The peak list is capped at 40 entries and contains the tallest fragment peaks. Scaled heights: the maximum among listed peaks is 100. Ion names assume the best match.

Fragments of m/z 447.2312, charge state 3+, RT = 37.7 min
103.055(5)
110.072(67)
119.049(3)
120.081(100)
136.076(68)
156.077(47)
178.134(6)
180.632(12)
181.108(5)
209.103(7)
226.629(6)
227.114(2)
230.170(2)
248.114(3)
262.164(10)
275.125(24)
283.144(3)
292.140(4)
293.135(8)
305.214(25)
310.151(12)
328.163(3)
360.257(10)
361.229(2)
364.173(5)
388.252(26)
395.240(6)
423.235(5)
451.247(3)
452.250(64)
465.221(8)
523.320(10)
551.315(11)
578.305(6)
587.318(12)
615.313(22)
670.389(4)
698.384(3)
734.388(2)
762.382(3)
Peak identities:
110.072 → Imm-H
120.081 → Imm-F
136.076 → Imm-Y
156.077 → y1
181.108 → internal AH-28
209.103 → internal AH
275.125 → y2-18
292.140 → internal TAH-18
293.135 → y2
305.214 → cleaved tag
310.151 → internal TAH
364.173 → y3
423.235 → internal LTAH
452.250 → b1
465.221 → y4
551.315 → b2-64
578.305 → y5
587.318 → a2
615.313 → b2
698.384 → b3-64
734.388 → a3
762.382 → b3
Ranking:
#1 (tmtpro)-M(ox)YFLTAHH - almost certain, 99%
Modified residues: a TMTpro tag on the N-terminus and oxidation on M1
Elemental formula: C56[13C]7H91N13[15N]2O15S
Calculated monoisotopic mass: 1338.6715 Da
Precursor mass error: +0.2 ppm
Matched intensity: 82%
Cleavages seen: 7 of 7
Organism: Achromobacter lyticus
Residues whose order the peaks leave open: none

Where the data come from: Taxonomy: Homo sapiens. Recorded for this sample: strain: PC3; fraction: 18. Digestion: trypsin. Fragmentation was carried out by HCD, with Q Exactive as the instrument.